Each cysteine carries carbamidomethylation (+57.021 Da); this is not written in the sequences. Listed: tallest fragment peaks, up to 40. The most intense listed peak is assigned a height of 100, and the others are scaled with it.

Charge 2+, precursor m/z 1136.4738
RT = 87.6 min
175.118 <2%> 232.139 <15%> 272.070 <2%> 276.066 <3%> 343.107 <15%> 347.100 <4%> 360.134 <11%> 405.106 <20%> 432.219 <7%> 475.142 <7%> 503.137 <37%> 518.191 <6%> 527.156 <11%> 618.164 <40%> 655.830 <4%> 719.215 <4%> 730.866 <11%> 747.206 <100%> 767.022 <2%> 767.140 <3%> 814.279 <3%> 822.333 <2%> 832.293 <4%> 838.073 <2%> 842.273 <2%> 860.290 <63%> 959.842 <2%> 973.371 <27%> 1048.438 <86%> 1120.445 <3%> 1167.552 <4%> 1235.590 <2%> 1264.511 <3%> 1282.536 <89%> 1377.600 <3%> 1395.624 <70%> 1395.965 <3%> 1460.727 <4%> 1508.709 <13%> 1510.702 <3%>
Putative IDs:
- CQACDEIIFSPECTEAEGR [leaning]
- QCACDEIIFSPECTEAEGR [doubtful]
Neutral mass: 2270.933 Da
Fragment ions, taking the likeliest candidate:
| m/z | ion |
|---|---|
| 747.206 | b6-NH3 |
| 1282.536 | y11 |
| 1048.438 | y9 |
| 1395.624 | y12 |
| 860.290 | b7-NH3 |
| 618.164 | b5-NH3 |
| 503.137 | b4-NH3 |
| 973.371 | b8-NH3 |
| 405.106 | internal-CDE |
| 343.107 | b3-NH3 |
| 232.139 | y2 |
| 1508.709 | y13 |
| 360.134 | b3 |
| 432.219 | y4 |
| 518.191 | internal-CDEI |
| 347.100 | internal-ACD |
| 276.066 | internal-CD |
| 1120.445 | b9-NH3 |
| 1377.600 | y12-H2O |
| 1264.511 | y11-H2O |
| 822.333 | y7 |
| 175.118 | y1 |
| 272.070 | b2-NH3 |

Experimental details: Material from Homo sapiens was analysed. Conditions of this sample: strain: U2OS; treatment: untreated; time: 0 h; extract: His10-SUMO-2 conjugate purification (denaturing). Proteolysis: trypsin. Fragmentation technique: HCD.